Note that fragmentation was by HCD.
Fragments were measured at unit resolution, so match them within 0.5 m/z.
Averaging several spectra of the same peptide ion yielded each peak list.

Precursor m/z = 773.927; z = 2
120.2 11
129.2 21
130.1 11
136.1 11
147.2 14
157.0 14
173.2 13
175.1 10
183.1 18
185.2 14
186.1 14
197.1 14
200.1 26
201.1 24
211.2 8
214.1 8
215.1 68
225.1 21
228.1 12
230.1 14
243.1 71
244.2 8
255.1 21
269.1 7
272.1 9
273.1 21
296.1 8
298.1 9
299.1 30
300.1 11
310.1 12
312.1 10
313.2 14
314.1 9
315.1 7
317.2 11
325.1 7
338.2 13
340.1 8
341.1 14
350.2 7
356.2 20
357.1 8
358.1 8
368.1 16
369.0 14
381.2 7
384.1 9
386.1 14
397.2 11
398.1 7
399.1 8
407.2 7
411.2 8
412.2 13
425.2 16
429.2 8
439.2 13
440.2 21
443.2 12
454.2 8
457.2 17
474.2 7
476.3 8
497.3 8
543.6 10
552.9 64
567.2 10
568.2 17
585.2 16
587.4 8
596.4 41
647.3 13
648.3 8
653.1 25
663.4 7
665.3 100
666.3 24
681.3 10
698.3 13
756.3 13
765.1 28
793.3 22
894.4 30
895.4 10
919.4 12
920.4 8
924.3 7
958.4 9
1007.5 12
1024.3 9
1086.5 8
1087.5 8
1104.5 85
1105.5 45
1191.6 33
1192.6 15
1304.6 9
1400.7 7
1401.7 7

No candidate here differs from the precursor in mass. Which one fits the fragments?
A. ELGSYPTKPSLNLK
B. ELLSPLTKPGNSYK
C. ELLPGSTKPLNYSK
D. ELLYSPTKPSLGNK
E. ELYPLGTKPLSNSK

Option: B; peptide: ELLSPLTKPGNSYK. How many b and y ions match? 9 for A, 18 for B, 11 for C, 8 for D and 5 for E.

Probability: 99%
Fragment assignments:
mz,ion
136.1,Imm-Y
147.2,y1+
215.1,a2+
225.1,b2-H2O+
243.1,b2+
310.1,y2+
338.2,b3-H2O+
356.2,b3+
397.2,y3+
425.2,b4-H2O+
443.2,b4+
552.9,y10++
568.2,y5+
596.4,y11++
647.3,y6-H2O+
665.3,y6+
666.3,y6+ iso1
765.1,p-H2O++
793.3,y7+
894.4,y8+
895.4,y8+ iso1
1007.5,y9+
1086.5,y10-H2O+
1087.5,y10-NH3+
1104.5,y10+
1105.5,y10+ iso1
1191.6,y11+
1192.6,y11+ iso1
1304.6,y12+
1400.7,b13+
1401.7,b13+ iso1